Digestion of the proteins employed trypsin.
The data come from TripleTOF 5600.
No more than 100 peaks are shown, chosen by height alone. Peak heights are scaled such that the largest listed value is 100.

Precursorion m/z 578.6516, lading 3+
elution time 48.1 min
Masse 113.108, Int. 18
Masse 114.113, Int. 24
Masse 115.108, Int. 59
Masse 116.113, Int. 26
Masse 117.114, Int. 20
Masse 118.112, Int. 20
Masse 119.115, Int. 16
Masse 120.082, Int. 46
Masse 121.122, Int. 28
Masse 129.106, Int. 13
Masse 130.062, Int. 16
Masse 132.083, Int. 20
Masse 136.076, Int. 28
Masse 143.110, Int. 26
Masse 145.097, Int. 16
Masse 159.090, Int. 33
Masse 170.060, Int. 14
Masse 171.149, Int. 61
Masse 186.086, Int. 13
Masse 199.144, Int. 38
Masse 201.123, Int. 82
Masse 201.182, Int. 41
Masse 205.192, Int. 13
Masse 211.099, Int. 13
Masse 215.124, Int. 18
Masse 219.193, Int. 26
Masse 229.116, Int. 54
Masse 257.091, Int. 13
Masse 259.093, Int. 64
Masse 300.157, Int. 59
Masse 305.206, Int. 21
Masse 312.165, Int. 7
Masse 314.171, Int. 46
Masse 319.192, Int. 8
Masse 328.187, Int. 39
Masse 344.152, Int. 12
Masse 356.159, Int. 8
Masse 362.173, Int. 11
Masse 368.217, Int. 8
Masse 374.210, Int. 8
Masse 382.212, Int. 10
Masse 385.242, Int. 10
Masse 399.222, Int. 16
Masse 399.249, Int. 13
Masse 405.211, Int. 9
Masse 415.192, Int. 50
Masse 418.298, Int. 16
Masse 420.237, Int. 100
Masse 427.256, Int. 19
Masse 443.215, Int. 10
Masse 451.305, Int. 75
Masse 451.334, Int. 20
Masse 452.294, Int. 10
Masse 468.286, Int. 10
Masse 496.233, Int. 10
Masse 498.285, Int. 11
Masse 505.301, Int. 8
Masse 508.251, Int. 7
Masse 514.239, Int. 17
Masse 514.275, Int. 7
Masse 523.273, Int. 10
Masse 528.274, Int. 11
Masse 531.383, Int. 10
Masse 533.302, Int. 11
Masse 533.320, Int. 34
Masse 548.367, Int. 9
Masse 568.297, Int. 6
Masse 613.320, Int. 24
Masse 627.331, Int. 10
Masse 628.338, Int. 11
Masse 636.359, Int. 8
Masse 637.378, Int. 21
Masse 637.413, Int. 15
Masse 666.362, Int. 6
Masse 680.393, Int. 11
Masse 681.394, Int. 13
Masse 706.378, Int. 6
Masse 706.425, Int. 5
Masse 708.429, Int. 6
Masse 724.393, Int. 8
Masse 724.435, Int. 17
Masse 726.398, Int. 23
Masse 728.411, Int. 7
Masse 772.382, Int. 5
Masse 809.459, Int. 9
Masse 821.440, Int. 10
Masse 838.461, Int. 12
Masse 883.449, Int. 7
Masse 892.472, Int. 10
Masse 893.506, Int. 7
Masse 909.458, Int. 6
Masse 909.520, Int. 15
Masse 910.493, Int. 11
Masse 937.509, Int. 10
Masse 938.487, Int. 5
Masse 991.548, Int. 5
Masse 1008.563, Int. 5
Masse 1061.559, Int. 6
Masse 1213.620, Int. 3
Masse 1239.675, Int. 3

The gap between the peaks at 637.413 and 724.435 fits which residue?
Observed difference: 87.022. Matching residue: serine (S). Residue mass: 87.032.

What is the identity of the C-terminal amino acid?
K, lysine.

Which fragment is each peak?
y1 at 451.305, a2 at 171.149, int(DLA) at 300.157, reporter ion at 115.108, b3 at 314.171, int(VDL) at 328.187, b2 at 199.144, W immonium at 159.090, reporter ion at 121.122, reporter ion at 116.113, reporter ion at 114.113, b6 at 613.320, b7 at 726.398, reporter ion at 118.112, reporter ion at 117.114, b4 at 427.256, reporter ion at 113.108, y3 at 724.435, reporter ion at 119.115, int(VDLA) at 399.222, y2 at 637.413, y5 at 909.520, y4 at 838.461, b5 at 498.285, y5-NH3 at 892.472, y4-NH3 at 821.440, y12-NH3 2+ at 809.459, y2 2+ at 319.192, y3-H2O at 706.425, y6 at 1008.563, y6-NH3 at 991.548

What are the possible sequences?
VVDLADIVANSWK[+304.2054]
Match probability: 99%

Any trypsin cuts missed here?
No missed cleavages.

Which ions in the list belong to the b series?
b2, b3, b4, b5, b6 and b7.